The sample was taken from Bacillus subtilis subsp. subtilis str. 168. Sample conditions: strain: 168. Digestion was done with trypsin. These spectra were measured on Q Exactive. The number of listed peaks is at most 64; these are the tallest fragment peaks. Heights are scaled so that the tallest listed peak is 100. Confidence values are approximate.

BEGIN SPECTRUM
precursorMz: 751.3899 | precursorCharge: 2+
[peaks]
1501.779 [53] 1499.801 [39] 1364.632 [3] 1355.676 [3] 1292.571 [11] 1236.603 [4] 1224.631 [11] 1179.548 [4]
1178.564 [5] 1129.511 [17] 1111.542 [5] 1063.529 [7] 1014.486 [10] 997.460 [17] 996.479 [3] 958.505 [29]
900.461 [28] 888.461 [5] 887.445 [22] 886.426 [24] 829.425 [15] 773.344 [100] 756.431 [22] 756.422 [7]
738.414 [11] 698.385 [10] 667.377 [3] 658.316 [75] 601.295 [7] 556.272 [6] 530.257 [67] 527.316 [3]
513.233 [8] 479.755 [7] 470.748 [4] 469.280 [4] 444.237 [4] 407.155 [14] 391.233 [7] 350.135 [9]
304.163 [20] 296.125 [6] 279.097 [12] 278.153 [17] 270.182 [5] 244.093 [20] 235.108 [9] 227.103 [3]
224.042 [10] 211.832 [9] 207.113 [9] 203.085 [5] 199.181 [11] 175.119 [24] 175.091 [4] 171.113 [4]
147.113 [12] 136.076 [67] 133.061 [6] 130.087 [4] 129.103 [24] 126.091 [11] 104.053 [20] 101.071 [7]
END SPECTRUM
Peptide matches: {"KREEYYELIMK": "90%"}
Molecular formula: C68H108N16O20S
Calculated monoisotopic mass: 1500.7647 Da
Precursor error: +0.4 ppm
Bond coverage: 3 of 10
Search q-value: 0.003
Protein's organism: Bacillus subtilis
Precursor neutral mass: 1500.765 Da
Residues whose order the peaks leave open: K1-L8
Ions assigned: y1 = 147.11, y2 = 278.15, y3 = 391.23, b8 = 1111.54, b8++ = 556.27, b9 = 1224.63, b10 = 1355.68, y1-H2O = 129.10, y1-NH3 = 130.09, p = 1501.78, immonium M = 104.05, immonium Y = 136.08